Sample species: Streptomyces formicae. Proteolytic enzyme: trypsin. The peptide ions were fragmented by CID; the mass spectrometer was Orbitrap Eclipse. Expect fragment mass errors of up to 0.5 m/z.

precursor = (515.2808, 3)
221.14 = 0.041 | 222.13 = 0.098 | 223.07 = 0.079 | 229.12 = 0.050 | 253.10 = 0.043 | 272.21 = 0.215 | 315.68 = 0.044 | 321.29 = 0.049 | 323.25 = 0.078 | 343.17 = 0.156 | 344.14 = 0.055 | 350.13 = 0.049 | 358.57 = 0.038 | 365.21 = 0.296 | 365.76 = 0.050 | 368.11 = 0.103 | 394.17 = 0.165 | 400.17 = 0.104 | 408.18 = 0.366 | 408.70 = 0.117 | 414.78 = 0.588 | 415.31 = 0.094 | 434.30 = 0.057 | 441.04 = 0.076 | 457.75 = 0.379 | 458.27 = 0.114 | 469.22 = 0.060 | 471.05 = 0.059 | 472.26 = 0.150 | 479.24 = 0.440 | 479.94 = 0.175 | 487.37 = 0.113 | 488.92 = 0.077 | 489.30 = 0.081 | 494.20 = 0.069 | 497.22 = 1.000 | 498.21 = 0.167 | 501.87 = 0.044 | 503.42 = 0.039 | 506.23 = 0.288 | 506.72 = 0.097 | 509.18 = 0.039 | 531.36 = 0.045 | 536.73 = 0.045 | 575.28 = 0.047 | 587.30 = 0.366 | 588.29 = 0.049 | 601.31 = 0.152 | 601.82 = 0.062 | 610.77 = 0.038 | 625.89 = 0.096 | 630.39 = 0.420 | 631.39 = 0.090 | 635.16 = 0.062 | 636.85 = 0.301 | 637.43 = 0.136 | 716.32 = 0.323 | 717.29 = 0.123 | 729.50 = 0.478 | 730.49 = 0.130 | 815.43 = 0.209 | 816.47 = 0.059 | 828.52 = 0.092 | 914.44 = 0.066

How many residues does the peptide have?
It contains 11 residues.

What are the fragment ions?
mz,ion
272.21,y2
343.17,y3
408.18,y7²⁺
414.78,b5²⁺
434.30,b1
457.75,y8²⁺
472.26,y4
479.24,b6²⁺
503.42,a2
531.36,b2
587.30,y5
588.29,y5 M+1
601.31,b8²⁺
630.39,b3
631.39,b3 M+1
636.85,b9²⁺
716.32,y6
717.29,y6 M+1
729.50,b4
730.49,b4 M+1
815.43,y7
816.47,y7 M+1
828.52,b5
914.44,y8

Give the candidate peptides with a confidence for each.
[TMTpro]-EPVVVEDEAPR
Conf.: confident, 99%

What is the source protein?
Ribonuclease E (KY5_2715c, A0A291Q8D8), residues 1111 to 1121.

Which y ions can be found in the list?
y2, y3, y4, y5, y6, y7 and y8.